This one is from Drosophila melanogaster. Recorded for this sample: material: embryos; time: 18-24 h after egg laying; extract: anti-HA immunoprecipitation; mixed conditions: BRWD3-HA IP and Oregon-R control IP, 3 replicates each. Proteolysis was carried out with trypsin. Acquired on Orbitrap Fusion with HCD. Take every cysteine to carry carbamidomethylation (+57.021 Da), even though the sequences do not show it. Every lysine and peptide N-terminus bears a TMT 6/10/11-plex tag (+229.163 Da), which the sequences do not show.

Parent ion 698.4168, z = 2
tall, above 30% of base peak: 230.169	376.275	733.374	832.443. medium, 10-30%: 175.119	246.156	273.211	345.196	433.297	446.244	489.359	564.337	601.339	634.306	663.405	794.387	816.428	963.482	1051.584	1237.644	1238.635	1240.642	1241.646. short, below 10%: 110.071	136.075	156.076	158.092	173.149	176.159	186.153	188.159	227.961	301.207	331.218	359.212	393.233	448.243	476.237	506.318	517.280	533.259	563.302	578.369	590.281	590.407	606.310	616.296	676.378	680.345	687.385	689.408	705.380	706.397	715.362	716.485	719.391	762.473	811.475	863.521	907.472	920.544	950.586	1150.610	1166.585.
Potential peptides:
1. GFEVGVTTK (0.75)
2. TDFLSKAR (0.05)
The evidence is split between these peptides.
Neutral mass: 1394.819 Da
Fragment matches for the leading candidate:
intact tag	230.169
y1	376.275
b3	563.302
y3	578.369
prec-H2O^2	689.408
b5	719.391